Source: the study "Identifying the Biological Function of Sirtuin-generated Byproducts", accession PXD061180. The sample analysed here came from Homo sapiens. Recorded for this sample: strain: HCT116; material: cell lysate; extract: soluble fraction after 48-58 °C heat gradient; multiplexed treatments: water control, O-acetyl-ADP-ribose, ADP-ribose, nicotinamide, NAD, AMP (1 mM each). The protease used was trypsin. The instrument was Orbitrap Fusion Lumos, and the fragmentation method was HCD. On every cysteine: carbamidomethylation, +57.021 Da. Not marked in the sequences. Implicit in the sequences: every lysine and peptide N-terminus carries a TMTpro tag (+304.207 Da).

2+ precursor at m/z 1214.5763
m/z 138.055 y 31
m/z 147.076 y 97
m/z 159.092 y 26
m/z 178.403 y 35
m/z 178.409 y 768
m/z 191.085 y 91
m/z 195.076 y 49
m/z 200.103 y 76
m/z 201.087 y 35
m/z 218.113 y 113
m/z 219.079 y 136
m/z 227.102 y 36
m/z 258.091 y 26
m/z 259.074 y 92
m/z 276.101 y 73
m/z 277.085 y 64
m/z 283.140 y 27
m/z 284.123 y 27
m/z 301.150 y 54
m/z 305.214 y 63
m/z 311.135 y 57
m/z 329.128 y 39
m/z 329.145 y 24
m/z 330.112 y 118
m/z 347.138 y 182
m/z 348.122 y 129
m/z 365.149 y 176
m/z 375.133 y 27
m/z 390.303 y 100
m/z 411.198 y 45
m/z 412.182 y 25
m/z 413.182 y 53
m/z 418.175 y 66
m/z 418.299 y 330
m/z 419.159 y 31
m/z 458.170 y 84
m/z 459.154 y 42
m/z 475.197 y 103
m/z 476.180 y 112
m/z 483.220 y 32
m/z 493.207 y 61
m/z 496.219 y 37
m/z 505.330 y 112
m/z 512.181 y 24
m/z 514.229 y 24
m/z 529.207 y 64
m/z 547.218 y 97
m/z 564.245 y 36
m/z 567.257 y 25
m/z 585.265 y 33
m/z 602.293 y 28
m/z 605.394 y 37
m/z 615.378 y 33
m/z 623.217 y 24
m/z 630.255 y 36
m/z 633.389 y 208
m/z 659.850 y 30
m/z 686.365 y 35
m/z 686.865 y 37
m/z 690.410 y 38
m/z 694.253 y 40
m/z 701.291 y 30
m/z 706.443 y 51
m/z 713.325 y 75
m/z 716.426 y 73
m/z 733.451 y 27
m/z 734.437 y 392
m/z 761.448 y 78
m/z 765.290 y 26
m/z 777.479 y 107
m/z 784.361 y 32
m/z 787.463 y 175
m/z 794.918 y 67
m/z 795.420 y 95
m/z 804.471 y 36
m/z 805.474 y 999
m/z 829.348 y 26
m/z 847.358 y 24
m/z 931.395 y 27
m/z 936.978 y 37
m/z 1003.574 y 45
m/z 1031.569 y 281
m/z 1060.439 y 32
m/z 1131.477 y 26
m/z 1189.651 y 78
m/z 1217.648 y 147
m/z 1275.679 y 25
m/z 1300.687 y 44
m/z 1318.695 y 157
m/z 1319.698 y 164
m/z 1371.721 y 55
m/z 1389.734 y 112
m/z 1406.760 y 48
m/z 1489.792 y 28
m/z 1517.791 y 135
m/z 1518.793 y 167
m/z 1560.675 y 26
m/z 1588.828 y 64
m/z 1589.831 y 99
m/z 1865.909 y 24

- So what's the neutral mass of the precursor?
  2427.138 Da, calculated as (m/z − 1.00728) × 2.

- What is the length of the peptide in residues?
  Number of residues: 19.

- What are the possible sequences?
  {"ISQTAPEWTAQAM(ox)EAQM(ox)AQ": "confident"}

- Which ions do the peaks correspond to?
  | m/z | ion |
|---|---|
| 805.474 | b(5) |
| 734.437 | b(4) |
| 418.299 | b(1) |
| 1031.569 | b(7) |
| 633.389 | b(3) |
| 347.138 | y(3)-H2O |
| 365.149 | y(3) |
| 787.463 | b(5)-H2O |
| 1518.793 | b(11) 13C |
| 1319.698 | b(9) 13C |
| 1318.695 | b(9) |
| 1217.648 | b(8) |
| 219.079 | int. AM(ox) |
| 1517.791 | b(11) |
| 348.122 | y(3)-NH3 |
| 218.113 | y(2) |
| 1389.734 | b(10) |
| 476.180 | y(4)-NH3 |
| 505.330 | b(2) |
| 777.479 | a(5) |
| 475.197 | y(4)-H2O |
| 390.303 | a(1) |
| 1589.831 | b(12) 13C |
| 147.076 | y(1) |
| 547.218 | y(5)-NH3 |
| 259.074 | int. M(ox)E-H2O |
| 191.085 | int. AM(ox)-CO |
| 1189.651 | a(8) |
| 200.103 | y(2)-H2O |
| 713.325 | int. PEWTAQ |
| 276.101 | int. QM(ox) |
| 716.426 | b(4)-H2O |
| 418.175 | int. AQAM(ox) |
| 1588.828 | b(12) |
| 277.085 | int. M(ox)E |
| 305.214 | intact tag |
| 493.207 | y(4) |
| 311.135 | int. EAQ-H2O |
| 1371.721 | b(10)-H2O |
| 301.150 | y(3)-CH4SO |
| 413.182 | int. PEW |
| 706.443 | a(4) |
| 1003.574 | a(7) |
| 1300.687 | b(9)-H2O |
| 605.394 | a(3) |
| 227.102 | int. PE |
| 564.245 | y(5) |
| 201.087 | y(2)-NH3 |
| 615.378 | b(3)-H2O |
| 585.265 | int. PEWTA |
| 419.159 | int. AM(ox)EA |
| 1489.792 | a(11) |
| 159.092 | W immonium |
| 847.358 | y(8)-CH4SO |
| 329.145 | int. EAQ |
| 514.229 | int. PEWT |

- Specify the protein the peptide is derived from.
  COP9 signalosome complex subunit 4 (COPS4, Q9BT78), residues 388 to 406.